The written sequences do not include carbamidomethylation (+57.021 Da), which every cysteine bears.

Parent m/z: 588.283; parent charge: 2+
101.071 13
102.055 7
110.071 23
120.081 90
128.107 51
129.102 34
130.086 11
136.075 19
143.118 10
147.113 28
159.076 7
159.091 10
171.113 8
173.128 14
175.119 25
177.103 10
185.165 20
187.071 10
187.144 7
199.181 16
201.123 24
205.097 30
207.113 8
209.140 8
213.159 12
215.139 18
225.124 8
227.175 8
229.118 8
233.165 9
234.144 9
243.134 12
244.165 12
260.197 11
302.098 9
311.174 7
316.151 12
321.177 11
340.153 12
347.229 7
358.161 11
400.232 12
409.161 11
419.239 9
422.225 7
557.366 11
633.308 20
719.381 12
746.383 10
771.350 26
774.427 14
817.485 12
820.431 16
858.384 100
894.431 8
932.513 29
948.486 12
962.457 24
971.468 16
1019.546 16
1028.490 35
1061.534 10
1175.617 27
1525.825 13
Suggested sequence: FGISSDFTSSK
Match probability: 99%
Chemical formula: C52H78N12O19; Calculated mass: 1174.5506 Da; Explained intensity: 37%; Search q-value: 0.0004; Protein match: Helicase-like transcription factor CHR28 isoform X1 (LOC107769649, A0A1S3XXD5); Measured neutral mass: 1174.551 Da
Ion assignments: 120.081 (Imm-F), 129.102 (y1-18), 130.086 (y1-17), 147.113 (y1), 177.103 (a2), 205.097 (b2), 234.144 (y2), 321.177 (y3), 422.225 (y4), 771.350 (y7), 858.384 (y8), 971.468 (y9), 1028.490 (y10)

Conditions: The sample derives from Nicotiana benthamiana. For digestion, trypsin was used. Where isotope peaks gave a fragment's charge, it was converted to its singly charged m/z.